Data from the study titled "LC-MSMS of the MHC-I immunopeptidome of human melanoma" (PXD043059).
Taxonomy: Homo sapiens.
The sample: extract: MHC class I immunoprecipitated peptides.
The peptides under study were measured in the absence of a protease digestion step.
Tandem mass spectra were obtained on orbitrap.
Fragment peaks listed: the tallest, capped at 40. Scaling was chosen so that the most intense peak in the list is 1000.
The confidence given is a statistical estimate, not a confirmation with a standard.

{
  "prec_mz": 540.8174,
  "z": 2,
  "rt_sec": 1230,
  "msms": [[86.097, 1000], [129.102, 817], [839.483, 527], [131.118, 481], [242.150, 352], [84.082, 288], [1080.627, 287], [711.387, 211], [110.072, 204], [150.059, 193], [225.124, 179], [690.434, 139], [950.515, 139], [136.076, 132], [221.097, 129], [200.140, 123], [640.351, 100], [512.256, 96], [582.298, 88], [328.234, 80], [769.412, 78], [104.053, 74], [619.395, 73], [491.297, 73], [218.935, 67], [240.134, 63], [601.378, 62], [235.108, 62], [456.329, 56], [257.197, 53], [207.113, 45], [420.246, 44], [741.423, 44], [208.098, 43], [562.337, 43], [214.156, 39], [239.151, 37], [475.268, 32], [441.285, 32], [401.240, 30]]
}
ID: LQKAKKYAM (confident)
Chemical formula: C49H85N13O12S
Calculated mass: 1079.6161 Da
Precursor error: +3.8 ppm
Cleavages seen: 6 of 8
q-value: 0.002
Taxon: Homo sapiens
Identified fragments: 84.08 is Imm-K-NH3 | 86.10 is Imm-L/I | 104.05 is Imm-M | 136.08 is Imm-Y | 150.06 is y1 | 200.14 is internal-KA | 207.11 is internal-YA-CO | 214.16 is a2 | 221.10 is y2 | 225.12 is b2-NH3 | 235.11 is internal-YA | 242.15 is b2 | 257.20 is internal-KK | 328.23 is internal-KAK | 420.25 is y7^2+ | 441.29 is b4 | 456.33 is internal-KAKK | 491.30 is internal-AKKY | 512.26 is y4 | 640.35 is y5 | 711.39 is y6 | 839.48 is y7 | 950.52 is y8-NH3 | 1080.63 is p